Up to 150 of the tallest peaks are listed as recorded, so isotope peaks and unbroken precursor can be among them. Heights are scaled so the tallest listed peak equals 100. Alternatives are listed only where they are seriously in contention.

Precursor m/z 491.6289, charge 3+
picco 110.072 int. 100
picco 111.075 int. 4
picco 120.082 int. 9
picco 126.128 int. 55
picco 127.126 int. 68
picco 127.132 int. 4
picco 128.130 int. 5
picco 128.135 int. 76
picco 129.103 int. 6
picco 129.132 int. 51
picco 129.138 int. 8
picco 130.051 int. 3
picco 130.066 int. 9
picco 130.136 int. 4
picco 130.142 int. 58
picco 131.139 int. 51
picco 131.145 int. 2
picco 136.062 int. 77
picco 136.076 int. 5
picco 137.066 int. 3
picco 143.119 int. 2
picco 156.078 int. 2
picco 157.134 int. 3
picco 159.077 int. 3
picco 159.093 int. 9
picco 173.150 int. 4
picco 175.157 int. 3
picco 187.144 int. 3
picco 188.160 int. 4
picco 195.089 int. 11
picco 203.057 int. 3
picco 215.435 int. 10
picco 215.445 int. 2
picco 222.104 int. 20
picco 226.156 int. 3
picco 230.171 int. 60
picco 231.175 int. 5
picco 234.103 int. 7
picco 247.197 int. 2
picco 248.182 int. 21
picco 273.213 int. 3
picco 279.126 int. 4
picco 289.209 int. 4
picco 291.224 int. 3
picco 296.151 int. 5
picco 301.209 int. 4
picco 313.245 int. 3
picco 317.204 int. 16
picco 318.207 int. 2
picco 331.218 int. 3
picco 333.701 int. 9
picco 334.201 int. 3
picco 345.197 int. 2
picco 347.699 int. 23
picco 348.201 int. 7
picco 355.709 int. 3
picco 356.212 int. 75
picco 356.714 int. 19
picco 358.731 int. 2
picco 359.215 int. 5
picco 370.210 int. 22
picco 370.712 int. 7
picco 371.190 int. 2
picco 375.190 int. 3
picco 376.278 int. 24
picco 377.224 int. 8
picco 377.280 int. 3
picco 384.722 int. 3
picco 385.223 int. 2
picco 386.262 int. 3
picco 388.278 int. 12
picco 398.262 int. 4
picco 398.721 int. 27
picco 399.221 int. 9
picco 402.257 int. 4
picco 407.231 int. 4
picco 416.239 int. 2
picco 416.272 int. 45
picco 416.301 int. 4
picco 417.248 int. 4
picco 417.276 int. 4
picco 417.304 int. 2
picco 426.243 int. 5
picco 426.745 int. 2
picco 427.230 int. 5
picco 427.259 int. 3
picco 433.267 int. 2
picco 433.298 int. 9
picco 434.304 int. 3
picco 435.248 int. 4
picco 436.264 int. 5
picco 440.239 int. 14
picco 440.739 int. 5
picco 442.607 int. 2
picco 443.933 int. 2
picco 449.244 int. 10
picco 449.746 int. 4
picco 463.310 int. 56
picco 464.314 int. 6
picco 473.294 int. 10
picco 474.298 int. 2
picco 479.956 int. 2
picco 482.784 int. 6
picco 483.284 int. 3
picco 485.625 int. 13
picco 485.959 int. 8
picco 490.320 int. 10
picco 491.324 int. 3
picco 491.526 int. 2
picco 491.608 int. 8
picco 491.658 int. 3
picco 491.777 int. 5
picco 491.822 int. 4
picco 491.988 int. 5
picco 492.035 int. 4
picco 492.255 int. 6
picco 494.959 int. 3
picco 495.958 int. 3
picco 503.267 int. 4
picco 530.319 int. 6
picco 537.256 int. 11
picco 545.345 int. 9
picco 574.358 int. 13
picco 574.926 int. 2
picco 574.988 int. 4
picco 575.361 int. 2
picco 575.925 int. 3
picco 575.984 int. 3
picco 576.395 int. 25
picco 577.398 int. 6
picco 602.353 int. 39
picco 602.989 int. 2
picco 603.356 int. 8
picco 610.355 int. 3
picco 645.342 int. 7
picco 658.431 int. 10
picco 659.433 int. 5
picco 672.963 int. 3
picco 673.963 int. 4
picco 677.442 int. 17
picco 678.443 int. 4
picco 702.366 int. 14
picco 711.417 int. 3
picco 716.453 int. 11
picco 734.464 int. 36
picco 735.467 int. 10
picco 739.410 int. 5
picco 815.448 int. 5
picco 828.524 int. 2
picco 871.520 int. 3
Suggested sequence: (tmt)-SVWHGTLSK(tmt)
Certainty: secure
Other possibilities: none
Modified residues: a TMT 6/10/11-plex tag on the N-terminus and a TMT 6/10/11-plex tag on K9
Calculated monoisotopic mass: 1471.8553 Da
Error: +6.5 ppm
Intensity explained: 63%
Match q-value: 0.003
Cleavage: one end was not made by the enzyme
Peak annotations: 110.072 [Imm-H] | 111.075 [Imm-H isotope] | 126.128 [reporter] | 127.126 [reporter] | 127.132 [reporter] | 128.130 [reporter] | 128.135 [reporter] | 129.132 [reporter] | 129.138 [reporter] | 130.136 [reporter] | 130.142 [reporter] | 131.139 [reporter] | 131.145 [reporter] | 159.077 [GT internal] | 159.093 [Imm-W] | 195.089 [HG internal] | 230.171 [tag ion] | 231.175 [tag ion isotope] | 289.209 [a1+] | 317.204 [b1+] | 318.207 [b1+ isotope] | 358.731 [y5-H2O++] | 370.210 [b4++] | 370.712 [b4++ isotope] | 376.278 [y1+] | 377.280 [y1+ isotope] | 388.278 [a2+] | 398.262 [b2-H2O+] | 398.721 [b5++] | 399.221 [b5++ isotope] | 416.272 [b2+] | 417.276 [b2+ isotope] | 427.259 [y6-H2O++] | 436.264 [y6++] | 440.239 [b6-H2O++] | 440.739 [b6-H2O++ isotope] | 449.244 [b6++] | 449.746 [b6++ isotope] | 463.310 [y2+] | 464.314 [y2+ isotope] | 485.625 [precursor-H2O+++] | 485.959 [precursor-H2O+++ isotope] | 574.358 [a3+] | 575.361 [a3+ isotope] | 576.395 [y3+] | 577.398 [y3+ isotope] | 602.353 [b3+] | 603.356 [b3+ isotope] | 659.433 [y4-H2O+] | 677.442 [y4+] | 678.443 [y4+ isotope] | 711.417 [a4+] | 716.453 [y5-H2O+] | 734.464 [y5+] | 735.467 [y5+ isotope] | 739.410 [b4+] | 871.520 [y6+]

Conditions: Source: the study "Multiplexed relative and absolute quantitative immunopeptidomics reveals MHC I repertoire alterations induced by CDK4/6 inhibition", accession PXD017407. Derived from Homo sapiens. The sample: strain: SK-MEL-28; material: cultured cells; extract: MHC class I immunoprecipitated peptides. Proteins were subjected to digestion with trypsin. Instrument = Q Exactive HF; fragmentation = HCD.